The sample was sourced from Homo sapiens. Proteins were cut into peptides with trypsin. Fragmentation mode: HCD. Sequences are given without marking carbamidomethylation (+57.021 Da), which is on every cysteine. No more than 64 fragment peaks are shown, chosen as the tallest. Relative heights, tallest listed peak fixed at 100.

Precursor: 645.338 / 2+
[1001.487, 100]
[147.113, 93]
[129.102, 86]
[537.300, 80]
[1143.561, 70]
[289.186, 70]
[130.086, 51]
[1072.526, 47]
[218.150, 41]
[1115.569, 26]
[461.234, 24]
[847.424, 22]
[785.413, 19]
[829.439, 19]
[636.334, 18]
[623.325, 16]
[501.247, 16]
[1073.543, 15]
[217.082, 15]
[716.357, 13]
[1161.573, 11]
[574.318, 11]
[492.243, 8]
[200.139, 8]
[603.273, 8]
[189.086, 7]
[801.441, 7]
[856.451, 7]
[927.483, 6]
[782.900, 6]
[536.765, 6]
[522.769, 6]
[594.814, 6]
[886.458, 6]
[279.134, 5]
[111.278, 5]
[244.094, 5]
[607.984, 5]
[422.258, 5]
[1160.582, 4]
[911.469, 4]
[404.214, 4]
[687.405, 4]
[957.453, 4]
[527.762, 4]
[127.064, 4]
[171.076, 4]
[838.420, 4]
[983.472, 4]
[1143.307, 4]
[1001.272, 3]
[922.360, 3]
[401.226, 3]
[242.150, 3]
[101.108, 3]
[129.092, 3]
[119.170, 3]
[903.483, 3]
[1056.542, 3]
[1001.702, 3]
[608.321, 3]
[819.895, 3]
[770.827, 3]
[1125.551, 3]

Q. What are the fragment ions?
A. {"y1 +K": 147.113, "y2 +A": 218.150, "y3 +A": 289.186, "y4 +D": 404.214, "y5 +G": 461.234, "y6 +I": 574.318, "y7 +L": 687.405, "y8(2+) +R": 422.258, "y10(2+) +TE": 537.300, "y11(2+) +D": 594.814, "b2 +TD": 217.082, "b5 +TER": 603.273, "b6 +L": 716.357, "b7 +I": 829.439, "b8 +G": 886.458, "b9 +D": 1001.487, "b9(2+)": 501.247, "b10 +A": 1072.526, "b10(2+)": 536.765, "b11 +A": 1143.561, "y1-H2O": 129.102, "y1-NH3": 130.086, "y2-H2O": 200.139, "b9-H2O": 983.472, "b9-H2O(2+)": 492.243, "b10-H2O(2+)": 527.762, "b11-H2O": 1125.551, "a2": 189.086, "a7": 801.441, "a11": 1115.569, "p-H2O(2+)": 636.334, "internal GDA": 244.094, "immonium K": 101.108}

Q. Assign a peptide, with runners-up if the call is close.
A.
#1 TDTERLIGDAAK: high, 99%

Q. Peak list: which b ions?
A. b2, b5, b6, b7, b8, b9, b10 and b11.

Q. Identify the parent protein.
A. Heat shock-related 70 kDa protein 2 (HSPA2, P54652), residues 46 to 57 (other genes whose proteins hold it: 3).

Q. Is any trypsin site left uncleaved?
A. 1, on the C-terminal side of R5.

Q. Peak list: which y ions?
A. y1, y2, y3, y4, y5, y6, y7, y8, y10 and y11.